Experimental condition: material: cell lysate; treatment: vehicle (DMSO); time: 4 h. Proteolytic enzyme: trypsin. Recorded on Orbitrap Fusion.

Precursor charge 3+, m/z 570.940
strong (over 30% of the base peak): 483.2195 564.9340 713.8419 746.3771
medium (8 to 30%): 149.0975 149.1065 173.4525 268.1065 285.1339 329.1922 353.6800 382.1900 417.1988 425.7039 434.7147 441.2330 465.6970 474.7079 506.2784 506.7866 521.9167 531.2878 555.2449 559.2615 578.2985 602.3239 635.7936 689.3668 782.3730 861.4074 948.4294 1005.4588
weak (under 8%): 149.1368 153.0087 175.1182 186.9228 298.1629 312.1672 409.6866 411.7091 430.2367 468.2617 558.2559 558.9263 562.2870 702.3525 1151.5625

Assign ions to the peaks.
175.1182 -> y1 | 285.1339 -> b2 | 312.1672 -> y3-NH3 | 329.1922 -> y3 | 353.6800 -> b5++ | 382.1900 -> b6++ | 425.7039 -> b7++ | 430.2367 -> y4 | 441.2330 -> b3 | 474.7079 -> b8-NH3++ | 483.2195 -> b8++ | 521.9167 -> y15+++ | 531.2878 -> y5 | 555.2449 -> b10++ | 558.2559 -> y12-H2O++ | 564.9340 -> precursor-H2O+++ | 578.2985 -> b4 | 602.3239 -> y6 | 635.7936 -> y13++ | 713.8419 -> y14++ | 746.3771 -> y8 | 782.3730 -> y15++ | 861.4074 -> y9 | 948.4294 -> y10 | 1005.4588 -> y11

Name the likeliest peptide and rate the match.
FHRHQGSN[Deamidated]GSATTPGR
Probability correct: 99%
Also possible: none found